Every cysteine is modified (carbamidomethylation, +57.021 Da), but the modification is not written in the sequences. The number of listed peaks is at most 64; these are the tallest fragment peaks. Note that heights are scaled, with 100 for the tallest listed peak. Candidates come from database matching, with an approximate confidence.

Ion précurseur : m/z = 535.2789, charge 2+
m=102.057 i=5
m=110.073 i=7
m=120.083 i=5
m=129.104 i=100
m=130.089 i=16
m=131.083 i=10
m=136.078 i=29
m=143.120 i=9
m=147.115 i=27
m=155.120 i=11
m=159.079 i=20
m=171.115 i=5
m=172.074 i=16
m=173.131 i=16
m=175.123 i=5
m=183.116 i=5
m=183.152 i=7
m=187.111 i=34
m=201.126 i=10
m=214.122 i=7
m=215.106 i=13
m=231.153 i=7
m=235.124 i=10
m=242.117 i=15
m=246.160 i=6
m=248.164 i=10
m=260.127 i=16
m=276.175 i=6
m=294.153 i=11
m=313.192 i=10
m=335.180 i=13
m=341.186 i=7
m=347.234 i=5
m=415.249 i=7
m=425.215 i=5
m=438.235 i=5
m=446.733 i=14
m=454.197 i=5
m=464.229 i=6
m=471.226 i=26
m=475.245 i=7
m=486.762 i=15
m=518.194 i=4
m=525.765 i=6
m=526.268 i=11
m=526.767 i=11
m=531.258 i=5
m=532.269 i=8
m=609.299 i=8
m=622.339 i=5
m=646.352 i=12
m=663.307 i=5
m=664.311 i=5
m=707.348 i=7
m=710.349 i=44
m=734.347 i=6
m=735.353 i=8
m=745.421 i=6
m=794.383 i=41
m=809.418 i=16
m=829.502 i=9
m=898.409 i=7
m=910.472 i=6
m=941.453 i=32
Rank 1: KFSGSVEGMK (fairly high, 90%)
PTMs: none
Elemental formula: C46H76N12O15S
Monoisotopic mass: 1068.5274 Da
Mass error: +14.8 ppm
Bond coverage: 6 of 9
Protein: Cytochrome bb' ubiquinol oxidase (Subunit I) (cydA, A0A1D2KF79)
Residues: 296-305
Protein's organism: Brochothrix thermosphacta
Neutral mass: 1068.543 Da
Peak annotations: 129.104: y1-H2O, 794.383: y8, 941.453: y9, 147.115: y1, 471.226: y9²⁺, 130.089: y1-NH3, 335.180: y3, 526.767: precursor-NH3²⁺, 526.268: precursor-H2O²⁺, 707.348: y7, 464.229: y4, 276.175: b2, 120.083: Imm-F, 102.057: Imm-E
Looks chimeric with: TGTVTM[Oxidation]DVTK (2+, m/z 534.77): 159.079: b2, 248.164: y2, 260.127: b3, 347.234: y3, 609.299: y5, 710.349: y6, 809.418: y7, 910.472: y8

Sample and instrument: Recorded for this sample: material: bacterial cells; medium: meat simulation medium; time: exponential growth phase. Digestion: trypsin. Mass spectrometer Q Exactive HF-X, fragmentation HCD.